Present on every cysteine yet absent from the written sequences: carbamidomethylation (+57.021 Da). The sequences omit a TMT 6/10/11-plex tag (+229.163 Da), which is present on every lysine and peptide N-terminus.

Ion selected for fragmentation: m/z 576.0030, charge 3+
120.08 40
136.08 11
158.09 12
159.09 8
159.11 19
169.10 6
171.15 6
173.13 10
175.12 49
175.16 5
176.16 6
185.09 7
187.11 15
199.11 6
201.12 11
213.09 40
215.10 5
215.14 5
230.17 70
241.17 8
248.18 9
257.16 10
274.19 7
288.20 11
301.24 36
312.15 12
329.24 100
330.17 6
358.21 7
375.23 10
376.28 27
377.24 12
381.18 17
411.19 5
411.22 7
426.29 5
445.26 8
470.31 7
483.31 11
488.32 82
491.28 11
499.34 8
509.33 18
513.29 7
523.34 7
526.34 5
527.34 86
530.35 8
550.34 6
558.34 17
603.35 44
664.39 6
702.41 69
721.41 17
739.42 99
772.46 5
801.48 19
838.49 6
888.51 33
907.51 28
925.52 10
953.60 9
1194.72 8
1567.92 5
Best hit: VPTPDVSVVDLTVR
Estimated confidence: near certain
Modifications: only the fixed ones | Elemental formula: C74[13C]4H133N18[15N]O24 | Calculated mass: 1724.9875 Da | Precursor mass error: -0.2 ppm | Matched intensity: 78% | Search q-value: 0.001 | Order not fixed by the main ion series: P4-D5
Peak annotations: [(158.09, "y1-NH3"), (159.11, "VS-CO internal"), (169.10, "VS-H2O internal"), (173.13, "TV-CO internal"), (175.12, "y1"), (185.09, "PD-CO internal"), (187.11, "VS internal"), (199.11, "PT internal"), (201.12, "TV internal"), (213.09, "PD internal"), (215.10, "DV internal"), (215.14, "LT internal"), (230.17, "cleaved tag"), (257.16, "y2-NH3"), (274.19, "y2"), (301.24, "a1"), (312.15, "PDV internal"), (329.24, "b1"), (330.17, "DLT internal"), (358.21, "y3-NH3"), (375.23, "y3"), (411.19, "PTPD internal"), (426.29, "b2"), (470.31, "y4-H2O"), (488.32, "y4"), (499.34, "a3"), (509.33, "b3-H2O"), (527.34, "b3"), (603.35, "y5"), (702.41, "y6"), (721.41, "b5-H2O"), (739.42, "b5"), (801.48, "y7"), (838.49, "b6"), (888.51, "y8"), (907.51, "b7-H2O"), (925.52, "b7")]

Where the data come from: Recorded for this sample: organism: Eulimnogammarus verrucosus; material: whole body; mixed conditions: heat shock (24.6 °C, 24 h), control 6 °C before and after exposition, pooled reference. The protein sample was treated with trypsin for digestion. Acquisition instrument: Q Exactive. The software merged each recognised isotope cluster into one peak at charge 1.